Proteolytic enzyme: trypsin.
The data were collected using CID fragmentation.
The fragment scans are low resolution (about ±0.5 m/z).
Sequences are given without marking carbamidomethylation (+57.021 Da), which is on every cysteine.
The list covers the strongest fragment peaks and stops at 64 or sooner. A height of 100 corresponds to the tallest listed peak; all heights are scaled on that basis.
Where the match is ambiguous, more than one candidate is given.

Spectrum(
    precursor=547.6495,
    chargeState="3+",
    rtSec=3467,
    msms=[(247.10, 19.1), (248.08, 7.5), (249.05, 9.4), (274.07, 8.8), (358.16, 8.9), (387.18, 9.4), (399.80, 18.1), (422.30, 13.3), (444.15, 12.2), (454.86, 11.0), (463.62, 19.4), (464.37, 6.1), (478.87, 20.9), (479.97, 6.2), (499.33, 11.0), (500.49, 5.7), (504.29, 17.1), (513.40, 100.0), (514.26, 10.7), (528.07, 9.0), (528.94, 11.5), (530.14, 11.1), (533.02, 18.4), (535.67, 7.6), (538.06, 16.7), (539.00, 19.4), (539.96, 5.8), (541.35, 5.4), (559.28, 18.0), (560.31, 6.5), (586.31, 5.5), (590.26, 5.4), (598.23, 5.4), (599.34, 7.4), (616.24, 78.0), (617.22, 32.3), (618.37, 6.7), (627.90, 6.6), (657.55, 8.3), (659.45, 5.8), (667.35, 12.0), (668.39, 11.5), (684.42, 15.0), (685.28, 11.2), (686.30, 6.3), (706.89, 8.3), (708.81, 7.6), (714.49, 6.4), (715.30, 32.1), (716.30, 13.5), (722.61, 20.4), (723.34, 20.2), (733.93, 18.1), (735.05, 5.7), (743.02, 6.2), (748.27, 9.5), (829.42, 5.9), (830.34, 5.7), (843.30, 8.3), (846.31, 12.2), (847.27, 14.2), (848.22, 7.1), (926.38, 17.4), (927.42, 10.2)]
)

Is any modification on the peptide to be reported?
Modifications to report: none.

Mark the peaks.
{"274.07": "y2", "358.16": "y7(2+)", "387.18": "y3", "399.80": "b8(2+)", "422.30": "y8(2+)", "444.15": "y4", "454.86": "b9-18(2+)", "463.62": "b9(2+)", "478.87": "y9(2+)", "513.40": "b10(2+)", "559.28": "y5", "560.31": "y5+i", "586.31": "b6", "590.26": "b12-18(2+)", "616.24": "y6", "617.22": "y6+i", "627.90": "b13(2+)", "667.35": "b7-18", "684.42": "b14(2+)", "715.30": "y7", "716.30": "y7+i", "733.93": "b15(2+)", "843.30": "y8", "926.38": "b9", "927.42": "b9+i"}

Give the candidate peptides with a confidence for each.
IVNTGTVLQVGDGIVR
Assignment confidence: 99%